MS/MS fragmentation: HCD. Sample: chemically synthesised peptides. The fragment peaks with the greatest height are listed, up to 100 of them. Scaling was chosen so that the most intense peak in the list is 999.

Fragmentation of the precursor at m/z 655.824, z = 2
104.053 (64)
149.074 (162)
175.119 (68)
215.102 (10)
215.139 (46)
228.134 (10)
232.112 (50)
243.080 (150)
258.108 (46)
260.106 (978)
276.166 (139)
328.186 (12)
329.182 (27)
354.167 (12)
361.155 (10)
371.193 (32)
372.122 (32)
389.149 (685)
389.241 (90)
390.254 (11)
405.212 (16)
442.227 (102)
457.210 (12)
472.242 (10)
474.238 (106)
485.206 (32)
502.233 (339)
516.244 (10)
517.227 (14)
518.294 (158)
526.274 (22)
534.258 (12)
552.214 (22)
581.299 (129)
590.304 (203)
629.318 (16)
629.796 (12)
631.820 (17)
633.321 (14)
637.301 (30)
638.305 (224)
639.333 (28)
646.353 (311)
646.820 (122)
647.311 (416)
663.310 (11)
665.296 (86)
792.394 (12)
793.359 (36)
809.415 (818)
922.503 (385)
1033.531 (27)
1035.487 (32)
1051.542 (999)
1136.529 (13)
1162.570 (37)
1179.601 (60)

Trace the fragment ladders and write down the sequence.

A neutral mass of 1309.633 Da follows from the precursor at m/z 655.824 with charge 2+.

y series, read from the C-terminus, beginning at water plus a proton (19.018):
y1 175.119: +156.101 = R
y2 276.166: +101.047 = T
y4 518.294: +242.128 = a gap that fits E + L/I, or K + N (order open)
y5 646.353: +128.059 = Q
y6 809.415: +163.062 = Y
y7 922.503: +113.088 = L/I
y8 1051.542: +129.039 = E
y9 1179.601: +128.059 = Q
Beyond the last y ion, up to the whole peptide (MH+): 131.04 = M

Start at 1.007 (a proton) and follow the b series from the N-terminus:
b2 260.106: +259.099 = a gap that fits C(+57.02) + V, or M + Q (order open)
b3 389.149: +129.043 = E
b4 502.233: +113.084 = L/I
b5 665.296: +163.063 = Y
b6 793.359: +128.063 = Q
b8 1035.487: +242.128 = a gap that fits E + L/I, or K + N (order open)
b9 1136.529: +101.042 = T
Gap between the last b ion and the whole peptide (MH+, less water): 156.10 = R

These singly charged ions give only part of the sequence: MQELYQ[242.128]TR. L = Leu or Ile.

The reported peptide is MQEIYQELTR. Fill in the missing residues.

The gap of 242.128 is EL, calculated 242.127.
The peptide's calculated mass is 1309.634 Da.

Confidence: near certain
Ion assignments: Imm-M at 104.053, y1 at 175.119, int. LT at 215.139, a2 at 232.112, b2-NH3 at 243.080, int. QE at 258.108, b2 at 260.106, y2 at 276.166, a3 at 361.155, int. QEI at 371.193, b3-NH3 at 372.122, b3 at 389.149, y6^2 at 405.212, int. QELT at 472.242, a4 at 474.238, b4-NH3 at 485.206, b4 at 502.233, y4 at 518.294, y8^2 at 526.274, int. QEIY at 534.258, y9-H2O^2 at 581.299, y9^2 at 590.304, a5 at 637.301, y5 at 646.353, prec-H2O^2 at 646.820, prec-NH3^2 at 647.311, b5 at 665.296, y6-NH3 at 792.394, b6 at 793.359, y6 at 809.415, y7 at 922.503, y8-H2O at 1033.531, b8 at 1035.487, y8 at 1051.542, b9 at 1136.529, y9-NH3 at 1162.570, y9 at 1179.601